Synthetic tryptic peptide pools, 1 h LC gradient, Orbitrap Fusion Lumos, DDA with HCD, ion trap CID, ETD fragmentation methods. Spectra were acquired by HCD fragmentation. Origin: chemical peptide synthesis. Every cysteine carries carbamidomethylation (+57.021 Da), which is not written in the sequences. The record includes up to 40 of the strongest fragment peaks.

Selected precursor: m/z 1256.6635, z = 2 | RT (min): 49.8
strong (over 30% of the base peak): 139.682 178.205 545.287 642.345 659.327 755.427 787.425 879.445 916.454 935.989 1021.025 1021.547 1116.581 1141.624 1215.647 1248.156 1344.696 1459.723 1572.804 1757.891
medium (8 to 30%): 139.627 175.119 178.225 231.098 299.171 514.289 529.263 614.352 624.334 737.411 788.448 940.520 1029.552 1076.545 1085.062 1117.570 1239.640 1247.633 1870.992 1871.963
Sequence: TELQGLIGQLDEVSLEKNPCIR 99%
Calculated monoisotopic mass: 2511.3003 Da
Precursor mass error: +4.8 ppm
Explained intensity: 79%
Backbone bonds with an ion: 16 of 21
Neutral mass: 2511.312 Da
Order taken from the database: T1-E2, Q4-G5, G8-Q9, P19-I21
Fragment ions:
mz,ion
545.29,y4
1757.89,y15
1116.58,y9
642.35,b6
659.33,y5
1248.16,precursor-NH3 2+
1459.72,y12
1141.62,y20 2+
1344.70,y11
916.45,y7
787.43,y6
879.45,y15 2+
1572.80,y13
755.43,b7
935.99,y16 2+
1215.65,y10
614.35,a6
231.10,b2
1029.55,y8
175.12,y1
1085.06,y19 2+
1076.55,y19-NH3 2+
624.33,b6-H2O
1870.99,y16
940.52,b9
1117.57,y9 isotope
529.26,b5
737.41,b7-H2O
299.17,int LQG